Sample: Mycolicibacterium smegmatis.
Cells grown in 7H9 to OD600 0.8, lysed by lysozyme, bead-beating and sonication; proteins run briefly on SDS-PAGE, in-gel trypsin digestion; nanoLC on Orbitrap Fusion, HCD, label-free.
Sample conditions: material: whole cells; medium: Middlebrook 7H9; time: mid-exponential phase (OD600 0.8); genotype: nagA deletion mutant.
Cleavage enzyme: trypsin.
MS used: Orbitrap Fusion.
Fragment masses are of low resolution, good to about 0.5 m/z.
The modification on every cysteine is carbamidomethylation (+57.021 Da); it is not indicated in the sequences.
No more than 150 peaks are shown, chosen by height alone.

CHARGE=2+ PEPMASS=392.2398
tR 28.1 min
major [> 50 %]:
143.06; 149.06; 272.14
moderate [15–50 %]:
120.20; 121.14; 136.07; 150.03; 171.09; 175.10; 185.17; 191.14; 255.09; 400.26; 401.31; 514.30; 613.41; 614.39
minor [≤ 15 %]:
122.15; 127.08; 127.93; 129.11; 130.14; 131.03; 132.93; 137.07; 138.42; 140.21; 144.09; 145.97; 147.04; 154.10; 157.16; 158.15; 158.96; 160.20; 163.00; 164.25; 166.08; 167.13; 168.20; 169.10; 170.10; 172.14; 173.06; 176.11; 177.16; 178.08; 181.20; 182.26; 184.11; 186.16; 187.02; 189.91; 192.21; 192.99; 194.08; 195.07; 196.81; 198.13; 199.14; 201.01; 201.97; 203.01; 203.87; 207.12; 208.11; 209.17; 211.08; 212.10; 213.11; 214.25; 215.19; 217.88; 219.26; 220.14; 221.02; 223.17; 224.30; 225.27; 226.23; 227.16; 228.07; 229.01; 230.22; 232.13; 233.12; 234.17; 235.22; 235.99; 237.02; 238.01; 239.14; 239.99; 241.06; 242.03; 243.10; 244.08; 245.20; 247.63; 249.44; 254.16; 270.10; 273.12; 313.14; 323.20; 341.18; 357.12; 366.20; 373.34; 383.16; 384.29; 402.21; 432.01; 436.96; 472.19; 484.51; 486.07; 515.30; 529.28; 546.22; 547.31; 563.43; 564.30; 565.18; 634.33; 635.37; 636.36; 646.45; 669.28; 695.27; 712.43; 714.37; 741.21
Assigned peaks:
y2: 272.14
a2: 143.06
y5: 613.41
y4: 514.30
y1: 175.10
b2: 171.09
y3: 401.31
y2-NH3: 255.09
y5 M+1: 614.39
y1-NH3: 158.15
y4 M+1: 515.30
y2-H2O: 254.16
b3: 270.10
y3 M+1: 402.21
Suggested sequence: AVVIEPR
Confidence in the match: confident, 99%
Runners-up: nothing close
PTMs: none; Formula: C35H62N10O10; Precursor error: +0.0 ppm; Matched intensity: 46%; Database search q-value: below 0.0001; Neutral mass: 782.465 Da